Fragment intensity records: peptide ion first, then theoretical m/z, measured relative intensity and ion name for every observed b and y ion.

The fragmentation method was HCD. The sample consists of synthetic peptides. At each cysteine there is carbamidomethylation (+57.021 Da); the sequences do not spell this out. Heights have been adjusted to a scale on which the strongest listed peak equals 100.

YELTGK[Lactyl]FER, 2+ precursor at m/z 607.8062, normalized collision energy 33
175.119 (13) "y(1)"
293.113 (63) "b(2)"
304.162 (4) "y(2)"
326.177 (2) "y(4) 2+"
354.687 (1) "y(5) 2+"
405.211 (4) "y(6) 2+"
406.197 (4) "b(3)"
451.230 (11) "y(3)"
461.753 (1) "y(7) 2+"
507.245 (1) "b(4)"
564.266 (1) "b(5)"
651.346 (7) "y(4)"
708.367 (51) "y(5)"
809.415 (83) "y(6)"
911.451 (1) "b(7)"
922.499 (100) "y(7)"
1051.542 (23) "y(8)"

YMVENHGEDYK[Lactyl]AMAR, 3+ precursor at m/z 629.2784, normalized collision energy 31
175.119 (25) "y(1)"
246.156 (13) "y(2)"
295.111 (40) "b(2)"
324.679 (2) "y(5) 2+"
377.197 (19) "y(3)"
394.180 (4) "b(3)"
406.210 (3) "y(6) 2+"
416.176 (2) "b(7) 2+"
448.234 (66) "y(4)"
480.698 (1) "b(8) 2+"
538.211 (7) "b(9) 2+"
625.285 (29) "y(10) 2+"
648.350 (26) "y(5)"
682.307 (36) "y(11) 2+"
719.801 (1) "b(11) 2+"
746.828 (29) "y(12) 2+"
755.319 (1) "b(12) 2+"
774.324 (1) "b(6)"
796.362 (100) "y(13) 2+"
811.413 (26) "y(6)"
861.882 (47) "y(14) 2+"
926.440 (17) "y(7)"
960.388 (1) "b(8)"
1055.483 (13) "y(8)"
1075.415 (7) "b(9)"
1112.504 (49) "y(9)"
1238.478 (6) "b(10)"
1249.563 (8) "y(10)"
1363.606 (3) "y(11)"
1492.649 (1) "y(12)"

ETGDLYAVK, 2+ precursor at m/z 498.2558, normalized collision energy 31
147.113 (100) "y(1)"
231.098 (13) "b(2)"
246.181 (49) "y(2)"
297.186 (2) "y(5) 2+"
317.218 (65) "y(3)"
354.700 (1) "y(6) 2+"
383.211 (1) "y(7) 2+"
403.146 (1) "b(4)"
433.735 (3) "y(8) 2+"
480.282 (84) "y(4)"
516.230 (3) "b(5)"
593.366 (47) "y(5)"
679.293 (2) "b(6)"
708.393 (18) "y(6)"
750.330 (1) "b(7)"
765.414 (64) "y(7)"
849.399 (4) "b(8)"
866.462 (16) "y(8)"

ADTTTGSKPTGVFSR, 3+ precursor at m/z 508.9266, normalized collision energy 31
175.119 (16) "y(1)"
187.071 (13) "b(2)"
288.119 (3) "b(3)"
382.208 (6) "y(7) 2+"
409.219 (6) "y(3)"
446.256 (3) "y(8) 2+"
508.288 (100) "y(4)"
518.283 (13) "y(10) 2+"
547.236 (1) "b(6)"
565.309 (3) "y(5)"
568.807 (19) "y(11) 2+"
619.330 (8) "y(12) 2+"
632.314 (1) "b(13) 2+"
666.357 (4) "y(6)"
669.854 (7) "y(13) 2+"
727.368 (5) "y(14) 2+"
763.410 (27) "y(7)"
859.416 (1) "b(9)"
891.505 (1) "y(8)"
978.537 (1) "y(9)"
1035.558 (2) "y(10)"
1136.606 (1) "y(11)"

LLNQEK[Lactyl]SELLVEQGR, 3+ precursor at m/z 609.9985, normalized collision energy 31
175.119 (54) "y(1)"
227.175 (14) "b(2)"
232.140 (8) "y(2)"
245.124 (12) "y(4) 2+"
294.659 (4) "y(5) 2+"
341.218 (11) "b(3)"
351.201 (3) "y(6) 2+"
360.199 (32) "y(3)"
399.721 (8) "b(6) 2+"
407.743 (1) "y(7) 2+"
443.237 (6) "b(7) 2+"
469.277 (3) "b(4)"
489.242 (86) "y(4)"
507.759 (7) "b(8) 2+"
588.310 (100) "y(5)"
598.320 (16) "b(5)"
680.359 (9) "y(11) 2+"
701.394 (64) "y(6)"
814.478 (24) "y(7)"
885.468 (3) "b(7)"
943.521 (5) "y(8)"
1014.510 (18) "b(8)"
1030.553 (8) "y(9)"
1127.594 (8) "b(9)"
1240.678 (3) "b(10)"
1359.711 (2) "y(11)"

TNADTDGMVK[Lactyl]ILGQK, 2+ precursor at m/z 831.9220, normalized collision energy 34
147.113 (21) "y(1)"
216.098 (100) "b(2)"
275.171 (7) "y(2)"
287.135 (24) "b(3)"
332.193 (61) "y(3)"
402.162 (15) "b(4)"
429.276 (2) "y(7) 2+"
445.277 (69) "y(4)"
503.210 (5) "b(5)"
558.361 (44) "y(5)"
675.258 (3) "b(7)"
758.477 (53) "y(6)"
806.299 (3) "b(8)"
857.545 (40) "y(7)"
905.367 (3) "b(9)"
988.586 (10) "y(8)"
1045.607 (54) "y(9)"
1160.634 (37) "y(10)"
1261.682 (35) "y(11)"
1331.651 (3) "b(12)"
1376.709 (21) "y(12)"
1447.746 (19) "y(13)"

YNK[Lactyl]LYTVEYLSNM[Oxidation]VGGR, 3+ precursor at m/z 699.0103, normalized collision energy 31
175.119 (62) "y(1)"
232.140 (2) "y(2)"
289.162 (15) "y(3)"
368.674 (18) "y(7) 2+"
388.230 (23) "y(4)"
478.230 (33) "b(3)"
506.748 (5) "y(9) 2+"
649.309 (38) "y(6)"
671.327 (6) "y(12) 2+"
680.345 (2) "b(10) 2+"
736.341 (100) "y(7)"
754.377 (6) "b(5)"
809.401 (2) "y(14) 2+"
849.425 (43) "y(8)"
855.425 (2) "b(6)"
954.493 (12) "b(7)"
1012.488 (15) "y(9)"
1141.531 (6) "y(10)"
1240.599 (2) "y(11)"

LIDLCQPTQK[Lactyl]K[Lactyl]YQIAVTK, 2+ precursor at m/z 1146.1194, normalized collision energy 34
147.113 (16) "y(1)"
227.175 (24) "b(2)"
248.160 (33) "y(2)"
342.202 (100) "b(3)"
347.229 (17) "y(3)"
418.266 (34) "y(4)"
455.286 (8) "b(4)"
531.350 (15) "y(5)"
659.409 (15) "y(6)"
774.935 (6) "y(12) 2+"
822.472 (26) "y(7)"
918.980 (16) "y(14) 2+"
1022.588 (20) "y(8)"
1222.704 (14) "y(9)"
1350.763 (4) "y(10)"
1451.810 (6) "y(11)"
1548.863 (53) "y(12)"

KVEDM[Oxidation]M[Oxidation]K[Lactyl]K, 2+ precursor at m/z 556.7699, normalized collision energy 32
147.113 (55) "y(1)"
228.171 (41) "b(2)"
347.229 (34) "y(2)"
357.213 (27) "b(3)"
383.659 (1) "b(6) 2+"
472.240 (48) "b(4)"
483.717 (1) "b(7) 2+"
492.722 (2) "y(7) 2+"
494.264 (19) "y(3)"
619.276 (3) "b(5)"
641.300 (28) "y(4)"
756.327 (26) "y(5)"
766.311 (8) "b(6)"
885.369 (100) "y(6)"
966.427 (10) "b(7)"
984.438 (64) "y(7)"

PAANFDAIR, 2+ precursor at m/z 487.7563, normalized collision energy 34
169.097 (49) "b(2)"
175.119 (32) "y(1)"
240.134 (15) "b(3)"
288.203 (4) "y(2)"
354.177 (4) "b(4)"
359.240 (39) "y(3)"
439.230 (1) "y(8) 2+"
474.267 (16) "y(4)"
501.246 (2) "b(5)"
616.273 (1) "b(6)"
621.336 (23) "y(5)"
687.310 (1) "b(7)"
735.378 (39) "y(6)"
806.416 (98) "y(7)"
877.453 (100) "y(8)"

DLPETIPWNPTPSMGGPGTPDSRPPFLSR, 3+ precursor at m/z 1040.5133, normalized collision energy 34
175.119 (6) "y(1)"
229.118 (3) "b(2)"
262.151 (1) "y(2)"
326.171 (2) "b(3)"
375.235 (1) "y(3)"
455.214 (2) "b(4)"
480.275 (3) "y(8) 2+"
556.261 (9) "b(5)"
586.315 (1) "y(10) 2+"
665.349 (1) "y(12) 2+"
669.345 (2) "b(6)"
713.875 (1) "y(13) 2+"
716.409 (11) "y(6)"
742.386 (1) "y(14) 2+"
770.897 (3) "y(15) 2+"
879.933 (1) "y(17) 2+"
928.460 (11) "y(18) 2+"
959.542 (22) "y(8)"
978.983 (2) "y(19) 2+"
1027.510 (35) "y(20) 2+"
1084.531 (9) "y(21) 2+"
1171.622 (1) "y(10)"
1177.571 (4) "y(22) 2+"
1226.097 (100) "y(23) 2+"
1282.639 (5) "y(24) 2+"
1333.163 (3) "y(25) 2+"
1397.684 (1) "y(26) 2+"
1446.211 (3) "y(27) 2+"
1540.787 (2) "y(15)"

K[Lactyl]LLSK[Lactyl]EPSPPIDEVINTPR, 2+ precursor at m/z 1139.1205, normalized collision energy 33
175.119 (3) "y(1)"
272.172 (8) "y(2)"
314.207 (24) "b(2)"
373.219 (4) "y(3)"
427.292 (25) "b(3)"
487.262 (6) "y(4)"
514.324 (5) "b(4)"
600.346 (6) "y(5)"
625.841 (12) "y(11) 2+"
699.415 (5) "y(6)"
714.440 (3) "b(5)"
717.883 (1) "y(13) 2+"
828.457 (18) "y(7)"
843.482 (5) "b(6)"
943.484 (4) "y(8)"
1027.567 (1) "b(8)"
1056.568 (1) "y(9)"
1153.621 (6) "y(10)"
1250.674 (30) "y(11)"
1337.706 (6) "y(12)"
1434.759 (100) "y(13)"
1563.801 (14) "y(14)"
1763.917 (5) "y(15)"
1850.949 (6) "y(16)"
1964.033 (1) "y(17)"

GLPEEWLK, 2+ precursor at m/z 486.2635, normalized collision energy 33
147.113 (25) "y(1)"
171.113 (26) "b(2)"
260.197 (9) "y(2)"
401.211 (100) "y(6) 2+"
446.276 (13) "y(3)"
575.319 (28) "y(4)"
704.361 (40) "y(5)"
801.414 (47) "y(6)"